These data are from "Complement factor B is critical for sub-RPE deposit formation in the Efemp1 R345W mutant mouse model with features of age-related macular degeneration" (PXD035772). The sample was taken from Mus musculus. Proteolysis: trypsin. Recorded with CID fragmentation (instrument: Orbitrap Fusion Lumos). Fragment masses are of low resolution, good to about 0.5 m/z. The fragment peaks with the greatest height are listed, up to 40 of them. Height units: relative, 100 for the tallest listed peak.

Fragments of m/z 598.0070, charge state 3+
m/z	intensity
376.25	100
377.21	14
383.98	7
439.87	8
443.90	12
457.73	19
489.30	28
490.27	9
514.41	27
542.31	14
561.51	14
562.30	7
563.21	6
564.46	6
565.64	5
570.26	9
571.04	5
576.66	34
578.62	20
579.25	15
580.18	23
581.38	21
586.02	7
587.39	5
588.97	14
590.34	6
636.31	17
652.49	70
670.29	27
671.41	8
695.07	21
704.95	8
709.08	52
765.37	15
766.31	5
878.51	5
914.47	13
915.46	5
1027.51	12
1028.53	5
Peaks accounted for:
376.25: y1 +K(+229.16)
489.30: y2 +I
636.31: y3 +M(+15.99)
765.37: y4 +E
878.51: y5 +L
439.87: y5²⁺
670.29: b4
914.47: b6 +PF
457.73: b6²⁺
1027.51: b7 +L
514.41: b7²⁺
578.62: b8²⁺ +E
652.49: b9²⁺ +M(+15.99)
709.08: b10²⁺ +I
377.21: y1+i
490.27: y2+i
671.41: b4+i
766.31: y4+i
915.46: b6+i
1028.53: b7+i
Likeliest peptide: (+229.16)-QPTNPFLEM(+15.99)IK(+229.16), probability 0.99
Modifications: a TMT 6/10/11-plex tag on the N-terminus, oxidation on M9 and a TMT 6/10/11-plex tag on K11
Monoisotopic mass: 1791.0006 Da
Precursor mass error: -0.8 ppm
Explained intensity: 66%
Cleavages seen: 6 of 10
Source protein: Sister chromatid cohesion protein PDS5 homolog B (Pds5b, Q4VA53)
Position in protein: 592-602
Species: Mus musculus
Neutral mass: 1790.999 Da
Stretches of unproven order: Q1-N4, P5-F6